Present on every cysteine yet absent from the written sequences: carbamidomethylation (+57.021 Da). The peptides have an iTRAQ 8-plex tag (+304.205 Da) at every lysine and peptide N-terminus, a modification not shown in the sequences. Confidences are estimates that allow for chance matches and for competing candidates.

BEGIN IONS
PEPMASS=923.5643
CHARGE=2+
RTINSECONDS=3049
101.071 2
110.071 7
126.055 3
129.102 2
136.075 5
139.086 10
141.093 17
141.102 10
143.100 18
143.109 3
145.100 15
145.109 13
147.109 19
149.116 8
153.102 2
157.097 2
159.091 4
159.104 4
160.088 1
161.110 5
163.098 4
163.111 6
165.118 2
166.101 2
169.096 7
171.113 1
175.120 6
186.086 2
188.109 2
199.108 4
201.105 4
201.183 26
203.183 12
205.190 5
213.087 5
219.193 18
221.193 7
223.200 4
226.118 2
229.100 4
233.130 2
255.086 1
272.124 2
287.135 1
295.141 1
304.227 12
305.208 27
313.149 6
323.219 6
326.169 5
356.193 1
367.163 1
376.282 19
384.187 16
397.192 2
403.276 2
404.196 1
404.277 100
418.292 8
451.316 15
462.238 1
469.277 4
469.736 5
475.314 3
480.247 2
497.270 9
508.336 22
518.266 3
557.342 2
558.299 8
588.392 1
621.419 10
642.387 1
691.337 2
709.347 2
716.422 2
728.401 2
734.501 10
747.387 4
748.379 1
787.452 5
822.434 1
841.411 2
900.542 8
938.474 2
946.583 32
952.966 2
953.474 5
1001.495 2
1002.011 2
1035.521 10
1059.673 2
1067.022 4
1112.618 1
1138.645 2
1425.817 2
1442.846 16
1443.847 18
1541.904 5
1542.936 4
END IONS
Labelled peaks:
  451.316 y1
  508.336 y2
  621.419 y3
  734.501 y4
  946.583 y6
  1059.673 y7
  1442.846 y11
  404.277 b1
  716.422 b4
  787.452 b5
  900.542 b6
  1112.618 b8
  557.342 y8-17(2+)
  1425.817 y11-17
  376.282 a1
  287.135 int(TNA)
  295.141 int(PTN-18)
  313.149 int(PTN)
  326.169 int(LPD)
  384.187 int(PTNA)
  497.270 int(PTNAL)
  305.208 whole tag
  1443.847 y11+i
Rank 1: VPTNALPDLIGK (prob. 99%)
PTMs: only the fixed ones
Elemental formula: C70[13C]14H144N20[15N]2O23
Share of listed intensity explained: 46%
Cleavages seen: 8 of 11
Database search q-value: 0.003
Residues whose order the peaks leave open: P2-N4, P7-D8

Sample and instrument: The analysed material came from Prorocentrum donghaiense. The enzyme used for digestion was trypsin. Acquisition: HCD on Q Exactive.